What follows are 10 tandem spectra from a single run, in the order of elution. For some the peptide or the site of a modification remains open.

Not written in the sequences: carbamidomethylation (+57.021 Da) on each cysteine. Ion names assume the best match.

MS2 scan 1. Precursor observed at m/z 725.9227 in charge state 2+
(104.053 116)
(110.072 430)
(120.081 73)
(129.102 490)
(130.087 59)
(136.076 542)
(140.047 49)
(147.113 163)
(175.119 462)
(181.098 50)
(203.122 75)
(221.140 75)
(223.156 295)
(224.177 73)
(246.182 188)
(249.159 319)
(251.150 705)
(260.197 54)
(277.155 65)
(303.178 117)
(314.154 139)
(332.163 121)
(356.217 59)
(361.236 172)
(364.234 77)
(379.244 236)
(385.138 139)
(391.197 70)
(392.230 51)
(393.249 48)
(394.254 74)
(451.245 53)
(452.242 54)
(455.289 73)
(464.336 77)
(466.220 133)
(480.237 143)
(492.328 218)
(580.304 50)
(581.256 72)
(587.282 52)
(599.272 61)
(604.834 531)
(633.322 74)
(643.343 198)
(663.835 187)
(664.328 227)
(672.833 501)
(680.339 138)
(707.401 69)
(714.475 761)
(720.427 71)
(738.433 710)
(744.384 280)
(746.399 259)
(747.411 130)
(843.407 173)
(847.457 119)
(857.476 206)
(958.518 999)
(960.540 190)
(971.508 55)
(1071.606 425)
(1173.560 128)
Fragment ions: imm(H) (110.072), y1 (175.119), b2-H2O (224.177), b3-H2O (361.236), int(LHI) (364.234), b3 (379.244), a4 (464.336), b4 (492.328), y10++ (604.834), y5 (643.343), y6 (744.384), y7 (857.476), y8 (958.518), y9 (1071.606)
Suggested sequence: KLHITLTPEIER selected as M+1 [0.99]
Bonds covered: 7 of 11; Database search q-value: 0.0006

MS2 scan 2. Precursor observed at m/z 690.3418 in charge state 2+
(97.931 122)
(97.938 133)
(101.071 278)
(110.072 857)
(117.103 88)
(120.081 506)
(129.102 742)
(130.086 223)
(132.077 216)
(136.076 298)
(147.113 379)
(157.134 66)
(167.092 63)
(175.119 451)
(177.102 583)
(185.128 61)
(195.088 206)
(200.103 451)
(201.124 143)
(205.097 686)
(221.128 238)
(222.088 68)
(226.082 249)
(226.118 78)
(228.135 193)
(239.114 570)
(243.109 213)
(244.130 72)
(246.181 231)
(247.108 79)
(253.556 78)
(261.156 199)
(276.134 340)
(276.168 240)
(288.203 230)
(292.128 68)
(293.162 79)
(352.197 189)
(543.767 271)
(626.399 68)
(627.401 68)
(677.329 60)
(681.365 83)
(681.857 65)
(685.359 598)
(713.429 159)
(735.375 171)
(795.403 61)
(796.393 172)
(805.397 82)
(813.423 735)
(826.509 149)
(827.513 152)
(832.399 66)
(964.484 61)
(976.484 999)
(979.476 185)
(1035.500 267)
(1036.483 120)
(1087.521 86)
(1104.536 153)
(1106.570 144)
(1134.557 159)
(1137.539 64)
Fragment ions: imm(Q) (101.071), imm(F) (120.081), imm(Y) (136.076), y1 (175.119), a2 (177.102), int(AQ) (200.103), b2 (205.097), b3 (276.134), y2 (276.168), int(QY) (292.128), y9-H2O++ (543.767), y6 (685.359), y7-H2O (795.403), y7-NH3 (796.393), y7 (813.423), y8 (976.484), y9-NH3 (1087.521), y9 (1104.536)
Suggested sequence: GFAQYQQ[Ammonia-loss]GIQTR [0.35]; or GFAQYQQGIQ[Ammonia-loss]TR [0.35]
Localization is not certain.

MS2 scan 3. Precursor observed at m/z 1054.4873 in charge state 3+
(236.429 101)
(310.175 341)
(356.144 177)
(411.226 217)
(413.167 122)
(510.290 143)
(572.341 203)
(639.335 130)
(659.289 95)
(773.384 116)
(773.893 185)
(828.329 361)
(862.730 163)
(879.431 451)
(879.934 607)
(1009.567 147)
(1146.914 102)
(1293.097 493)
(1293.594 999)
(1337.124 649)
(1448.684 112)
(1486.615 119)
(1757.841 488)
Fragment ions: y2 (310.175), int(PEE) (356.144), y3 (411.226), int(PEEG) (413.167), y4 (510.290), y5 (639.335), y13++ (773.384), y13++ iso1 (773.893), y15++ (879.431), y15++ iso1 (879.934), y8 (1009.567), y23++ (1293.097), y23++ iso1 (1293.594), y15 (1757.841)
Suggested sequence: IGTSESPEEGSQAEPDTGSQYKEIEVTYK selected as M+2 [0.85]
Bonds covered: 8 of 28; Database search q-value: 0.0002

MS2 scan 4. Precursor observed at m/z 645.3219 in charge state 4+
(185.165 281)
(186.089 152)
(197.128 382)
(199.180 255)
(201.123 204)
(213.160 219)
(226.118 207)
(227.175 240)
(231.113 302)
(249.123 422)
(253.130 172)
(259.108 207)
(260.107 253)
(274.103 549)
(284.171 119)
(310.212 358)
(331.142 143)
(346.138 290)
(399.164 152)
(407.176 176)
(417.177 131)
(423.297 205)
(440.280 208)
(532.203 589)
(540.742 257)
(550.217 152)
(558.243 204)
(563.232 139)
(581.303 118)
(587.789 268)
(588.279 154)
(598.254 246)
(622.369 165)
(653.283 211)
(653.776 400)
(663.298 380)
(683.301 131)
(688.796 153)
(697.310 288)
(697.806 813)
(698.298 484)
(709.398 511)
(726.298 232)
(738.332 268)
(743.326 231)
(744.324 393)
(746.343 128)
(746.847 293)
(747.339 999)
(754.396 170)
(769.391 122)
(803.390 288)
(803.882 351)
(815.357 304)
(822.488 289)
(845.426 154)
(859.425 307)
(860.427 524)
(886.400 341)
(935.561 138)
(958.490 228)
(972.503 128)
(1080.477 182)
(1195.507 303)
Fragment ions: int(VL-CO) (185.165), int(PV) (197.128), int(LI-CO) (199.180), int(VL) (213.160), int(LI) (227.175), a2 (249.123), b2-H2O (259.108), int(SAD) (274.103), y2 (284.171), int(IPV) (310.212), b3-H2O (346.138), b4-H2O (417.177), int(IPVL) (423.297), b5-H2O (532.203), y9++ (540.742), b5 (550.217), y4 (558.243), y10++ (598.254), y11-NH3++ (653.776), b6 (663.298), y12++ (697.806), y5 (744.324), y13++ (747.339), y14++ (803.882), y6 (815.357), b8 (859.425), y15++ (860.427), y7 (886.400), y17++ (958.490), b9 (972.503), y9 (1080.477), y10 (1195.507)
Suggested sequence: EFSADIPVLIVAQN[Deamidated]GHAAWCNHK [0.90]
Bonds covered: 13 of 22; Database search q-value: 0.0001

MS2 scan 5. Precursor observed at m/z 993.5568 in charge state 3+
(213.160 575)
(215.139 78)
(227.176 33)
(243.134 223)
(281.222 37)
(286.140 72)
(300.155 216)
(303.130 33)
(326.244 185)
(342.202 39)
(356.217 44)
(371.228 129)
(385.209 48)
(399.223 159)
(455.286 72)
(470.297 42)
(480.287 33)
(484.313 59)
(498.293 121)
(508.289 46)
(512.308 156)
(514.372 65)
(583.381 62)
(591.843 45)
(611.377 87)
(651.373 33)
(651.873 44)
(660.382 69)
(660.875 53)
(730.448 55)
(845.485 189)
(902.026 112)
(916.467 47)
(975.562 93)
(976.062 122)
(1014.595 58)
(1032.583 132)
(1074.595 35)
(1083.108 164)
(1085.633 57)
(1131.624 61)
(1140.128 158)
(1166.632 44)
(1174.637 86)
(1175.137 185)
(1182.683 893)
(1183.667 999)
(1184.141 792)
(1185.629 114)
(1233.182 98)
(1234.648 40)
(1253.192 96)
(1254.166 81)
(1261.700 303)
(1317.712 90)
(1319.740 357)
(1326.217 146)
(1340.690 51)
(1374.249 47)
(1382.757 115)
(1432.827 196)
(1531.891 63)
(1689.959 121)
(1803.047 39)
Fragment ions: b2 (213.160), int(LE-CO) (215.139), int(IL) (227.176), int(LE) (243.134), int(EGV) (286.140), int(LEG) (300.155), int(SNT) (303.130), b3 (326.244), int(ILE) (356.217), int(LGTV) (371.228), int(LEGV) (399.223), b4 (455.286), a5 (484.313), b5 (512.308), y4 (514.372), a6 (583.381), y11++ (591.843), b6 (611.377), y12-H2O++ (651.373), y12-H2O++ iso1 (651.873), y12++ (660.382), y6 (730.448), y16++ (845.485), y17++ (902.026), y18++ (975.562), y18++ iso1 (976.062), y9 (1014.595), y19++ (1032.583), y20-NH3++ (1074.595), y20++ (1083.108), y10 (1085.633), y21-NH3++ (1131.624), y21++ (1140.128), y22-H2O++ (1174.637), y22-NH3++ (1175.137), y11 (1182.683), y23++ (1233.182), y24++ (1261.700), y12 (1319.740), y25++ (1326.217), y26-NH3++ (1374.249), y26++ (1382.757), y13 (1432.827), y14 (1531.891), y16 (1689.959), y17 (1803.047)
Suggested sequence: VILEGVSNTNFLGTVIHPAGNISELLLR selected as M+2 [0.99]
Bonds covered: 19 of 27; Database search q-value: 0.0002

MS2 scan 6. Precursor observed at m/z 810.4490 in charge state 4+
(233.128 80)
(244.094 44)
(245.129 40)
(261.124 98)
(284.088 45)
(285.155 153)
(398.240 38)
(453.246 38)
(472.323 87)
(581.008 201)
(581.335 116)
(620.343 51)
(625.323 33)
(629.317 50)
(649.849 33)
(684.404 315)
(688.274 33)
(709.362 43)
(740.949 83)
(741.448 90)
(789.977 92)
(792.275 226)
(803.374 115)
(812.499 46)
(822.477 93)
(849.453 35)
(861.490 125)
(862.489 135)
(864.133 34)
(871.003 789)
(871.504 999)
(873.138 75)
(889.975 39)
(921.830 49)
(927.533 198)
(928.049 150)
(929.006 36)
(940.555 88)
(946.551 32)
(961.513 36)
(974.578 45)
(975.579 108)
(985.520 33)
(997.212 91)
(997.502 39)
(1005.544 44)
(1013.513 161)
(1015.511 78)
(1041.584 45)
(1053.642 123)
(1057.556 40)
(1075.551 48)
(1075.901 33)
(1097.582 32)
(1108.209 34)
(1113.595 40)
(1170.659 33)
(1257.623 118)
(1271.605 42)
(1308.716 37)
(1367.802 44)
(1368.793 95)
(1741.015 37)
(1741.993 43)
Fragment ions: b3 (285.155), b4 (398.240), y4 (472.323), y15+++ (581.008), y6 (684.404), y13++ (740.949), y13++ iso1 (741.448), y7 (812.499), y14++ (822.477), y15-NH3++ (862.489), y15++ (871.003), y15++ iso1 (871.504), y8 (940.555), y17-NH3++ (975.579), y9 (1053.642), b12 (1271.605), y12 (1367.802), y15 (1741.015)
Suggested sequence: GQVLSVSVEEENIIPYITNVLQKPDLALR selected as M+1 [0.85]
Bonds covered: 12 of 28; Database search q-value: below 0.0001

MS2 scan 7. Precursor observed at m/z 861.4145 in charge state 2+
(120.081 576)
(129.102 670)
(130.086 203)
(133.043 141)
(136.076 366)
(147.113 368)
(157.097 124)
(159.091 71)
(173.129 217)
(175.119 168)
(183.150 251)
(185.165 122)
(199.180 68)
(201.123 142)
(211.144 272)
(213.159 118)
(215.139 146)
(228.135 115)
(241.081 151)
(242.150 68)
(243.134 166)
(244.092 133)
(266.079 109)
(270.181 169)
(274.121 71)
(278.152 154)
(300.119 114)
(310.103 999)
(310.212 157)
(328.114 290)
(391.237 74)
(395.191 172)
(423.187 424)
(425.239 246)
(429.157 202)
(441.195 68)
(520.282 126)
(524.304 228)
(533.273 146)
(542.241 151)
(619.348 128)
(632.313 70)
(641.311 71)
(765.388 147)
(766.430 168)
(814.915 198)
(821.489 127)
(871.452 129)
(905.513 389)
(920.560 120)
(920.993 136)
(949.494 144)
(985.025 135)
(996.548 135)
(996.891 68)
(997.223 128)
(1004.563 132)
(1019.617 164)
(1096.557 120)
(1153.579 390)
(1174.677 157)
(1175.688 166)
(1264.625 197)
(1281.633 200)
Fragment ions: imm(F) (120.081), y1-H2O (129.102), y1-NH3 (130.086), imm(C(cam)) (133.043), y1 (147.113), b2 (241.081), int(GIV) (270.181), y2 (278.152), a3 (300.119), b3-H2O (310.103), b3 (328.114), y3 (391.237), b4-H2O (423.187), b4 (441.195), y4 (520.282), y5 (619.348), y11-H2O++ (632.313), y11++ (641.311), y8 (949.494), y9 (1096.557), y10 (1153.579), y11-NH3 (1264.625), y11 (1281.633)
Suggested sequence: [Formyl]-DPSIQGFCGIVEIMK [0.85]
Bonds covered: 11 of 14; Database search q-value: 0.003

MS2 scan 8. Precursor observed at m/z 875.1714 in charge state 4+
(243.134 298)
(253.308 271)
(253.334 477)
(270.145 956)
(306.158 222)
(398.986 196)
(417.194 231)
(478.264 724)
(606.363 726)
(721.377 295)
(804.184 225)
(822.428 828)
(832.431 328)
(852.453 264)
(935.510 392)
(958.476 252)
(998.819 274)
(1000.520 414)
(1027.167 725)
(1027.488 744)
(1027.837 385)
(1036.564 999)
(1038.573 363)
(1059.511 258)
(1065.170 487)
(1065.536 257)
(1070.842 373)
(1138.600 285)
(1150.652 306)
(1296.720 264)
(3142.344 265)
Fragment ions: int(IE) (243.134), b3-H2O (270.145), b4 (417.194), y4 (478.264), y5 (606.363), y6 (721.377), y7 (822.428), y8 (935.510), y26+++ (1027.167), y9 (1036.564), y11 (1296.720)
Suggested sequence: SSIESGNMMFHYILENSVCFLTLTDKPFSK selected as M+2 [0.75]; or SSIESGN[Deamidated]MMFHYILENSVCFLTLTDKPFSK selected as M+1 [0.05]; or SSIESGNMMFHYILEN[Deamidated]SVCFLTLTDKPFSK selected as M+1 [0.05]
The extra dalton could be deamidation or an isotope peak.

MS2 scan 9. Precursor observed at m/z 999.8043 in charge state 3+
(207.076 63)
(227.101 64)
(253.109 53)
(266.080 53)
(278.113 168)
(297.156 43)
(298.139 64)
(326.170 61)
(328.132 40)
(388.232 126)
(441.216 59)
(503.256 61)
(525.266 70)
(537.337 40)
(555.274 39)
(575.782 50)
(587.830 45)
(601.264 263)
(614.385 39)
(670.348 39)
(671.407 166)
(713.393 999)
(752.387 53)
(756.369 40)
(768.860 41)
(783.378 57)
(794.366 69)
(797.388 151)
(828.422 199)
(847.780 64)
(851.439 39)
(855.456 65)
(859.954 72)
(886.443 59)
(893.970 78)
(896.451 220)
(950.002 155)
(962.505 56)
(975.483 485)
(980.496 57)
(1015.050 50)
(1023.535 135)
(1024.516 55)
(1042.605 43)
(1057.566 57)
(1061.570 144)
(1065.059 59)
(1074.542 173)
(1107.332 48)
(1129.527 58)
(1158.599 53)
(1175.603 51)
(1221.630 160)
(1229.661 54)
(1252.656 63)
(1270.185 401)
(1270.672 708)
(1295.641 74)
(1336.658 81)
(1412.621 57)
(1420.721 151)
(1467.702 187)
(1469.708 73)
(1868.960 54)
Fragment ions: b3 (326.170), y3 (388.232), y4 (503.256), b6 (601.264), y6 (713.393), b8 (797.388), y7 (828.422), b9 (896.451), y8 (975.483), b10 (1024.516), y9 (1074.542), y10 (1221.630), y11 (1336.658), b14-NH3 (1412.621), y12 (1467.702)
Suggested sequence: LPDSGMPVVQCGSTVMDFVFDPLDVNR selected as M+2 [0.98]
Bonds covered: 14 of 26; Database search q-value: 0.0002

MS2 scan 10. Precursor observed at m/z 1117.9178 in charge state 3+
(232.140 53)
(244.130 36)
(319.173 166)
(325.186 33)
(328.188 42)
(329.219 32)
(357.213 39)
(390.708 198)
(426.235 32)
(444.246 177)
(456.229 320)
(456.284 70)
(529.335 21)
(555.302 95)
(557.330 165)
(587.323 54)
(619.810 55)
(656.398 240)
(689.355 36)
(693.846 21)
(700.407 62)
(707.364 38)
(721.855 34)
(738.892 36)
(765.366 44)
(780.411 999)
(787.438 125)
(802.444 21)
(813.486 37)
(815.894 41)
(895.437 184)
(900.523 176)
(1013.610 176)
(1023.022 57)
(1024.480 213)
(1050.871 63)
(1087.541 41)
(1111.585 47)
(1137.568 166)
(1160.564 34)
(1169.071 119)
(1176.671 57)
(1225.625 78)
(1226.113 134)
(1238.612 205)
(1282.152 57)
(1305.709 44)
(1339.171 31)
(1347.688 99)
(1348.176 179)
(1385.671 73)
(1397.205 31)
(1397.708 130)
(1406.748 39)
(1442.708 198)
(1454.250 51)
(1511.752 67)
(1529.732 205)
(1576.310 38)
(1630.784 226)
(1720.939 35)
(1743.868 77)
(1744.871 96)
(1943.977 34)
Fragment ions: y2 (232.140), int(KD) (244.130), y3 (319.173), int(PQV) (325.186), int(DLV) (328.188), b3 (329.219), int(LKD) (357.213), y7++ (390.708), b4-H2O (426.235), b4 (444.246), y4 (456.229), int(KDLV) (456.284), a5 (529.335), y5 (555.302), b5 (557.330), y11++ (619.810), b6 (656.398), y13++ (721.855), b13-NH3++ (738.892), y14++ (765.366), y7 (780.411), b7 (787.438), y15++ (815.894), y8 (895.437), b8 (900.523), b9 (1013.610), y19++ (1023.022), y9 (1024.480), y20++ (1087.541), prec-NH3+++ (1111.585), y10 (1137.568), y21-NH3++ (1160.564), y21++ (1169.071), b10 (1176.671), y22++ (1225.625), y11 (1238.612), y23++ (1282.152), b11 (1305.709), y24-NH3++ (1339.171), y24++ (1347.688), y12 (1385.671), y25++ (1397.205), y25++ iso1 (1397.708), b12 (1406.748), y13 (1442.708), y14 (1529.732), y15 (1630.784), y16 (1743.868), y16 iso1 (1744.871), y18 (1943.977)
Suggested sequence: SLKDLVMLLYETSLLTSGFTLEDPQVHSGR selected as M+2 [0.99]
Bonds covered: 24 of 29; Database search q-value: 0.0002

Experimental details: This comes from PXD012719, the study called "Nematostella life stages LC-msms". Source species: Nematostella vectensis. Protein digestion was performed with trypsin. Fragmentation: HCD; instrument: Q Exactive.